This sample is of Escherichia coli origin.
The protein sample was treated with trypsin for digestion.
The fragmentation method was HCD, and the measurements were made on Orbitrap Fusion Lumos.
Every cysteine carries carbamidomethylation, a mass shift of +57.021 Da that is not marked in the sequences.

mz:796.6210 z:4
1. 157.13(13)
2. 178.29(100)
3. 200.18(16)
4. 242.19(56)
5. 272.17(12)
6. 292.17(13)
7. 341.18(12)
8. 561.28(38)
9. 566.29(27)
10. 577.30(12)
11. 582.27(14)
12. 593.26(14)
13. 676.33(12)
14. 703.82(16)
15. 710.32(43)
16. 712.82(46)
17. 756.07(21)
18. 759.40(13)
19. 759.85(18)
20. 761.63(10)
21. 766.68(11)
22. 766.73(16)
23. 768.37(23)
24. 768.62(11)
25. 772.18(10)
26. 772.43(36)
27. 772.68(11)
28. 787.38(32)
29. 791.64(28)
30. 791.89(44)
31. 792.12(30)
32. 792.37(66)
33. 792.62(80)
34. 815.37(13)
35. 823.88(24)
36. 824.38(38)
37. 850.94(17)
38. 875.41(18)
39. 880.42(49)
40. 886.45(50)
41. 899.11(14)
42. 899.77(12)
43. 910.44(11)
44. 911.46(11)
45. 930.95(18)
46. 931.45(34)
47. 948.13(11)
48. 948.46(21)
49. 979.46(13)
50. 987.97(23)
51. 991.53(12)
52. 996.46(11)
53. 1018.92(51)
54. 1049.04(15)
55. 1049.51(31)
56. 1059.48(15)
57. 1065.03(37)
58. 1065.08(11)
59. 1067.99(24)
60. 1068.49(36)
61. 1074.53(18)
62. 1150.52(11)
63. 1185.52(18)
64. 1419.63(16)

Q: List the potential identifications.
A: [-17.0265]-QIHAQPEVYCNTLQVPHPSDHMWQER (99%)

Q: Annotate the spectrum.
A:
| m/z | ion |
|---|---|
| 792.62 | parent-NH3++++ 13C |
| 792.37 | parent-NH3++++ |
| 886.45 | b8 |
| 880.42 | y14++ |
| 712.82 | b12++ |
| 710.32 | y11++ |
| 561.28 | b5 |
| 824.38 | b14-H2O++ |
| 1068.49 | y17++ 13C |
| 931.45 | b16++ |
| 787.38 | b7 |
| 1049.51 | b9 |
| 792.12 | parent-H2O++++ |
| 1067.99 | y17++ |
| 823.88 | y13++ |
| 987.97 | y16++ |
| 1185.52 | y9 |
| 759.85 | y12++ |
| 930.95 | y15++ |
| 1419.63 | y11 |
| 703.82 | b12-H2O++ |
| 1059.48 | y17-NH3++ |
| 593.26 | y9++ |
| 979.46 | y16-NH3++ |
| 815.37 | y13-NH3++ |

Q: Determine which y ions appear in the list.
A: y9, y11, y12, y13, y14, y15, y16 and y17.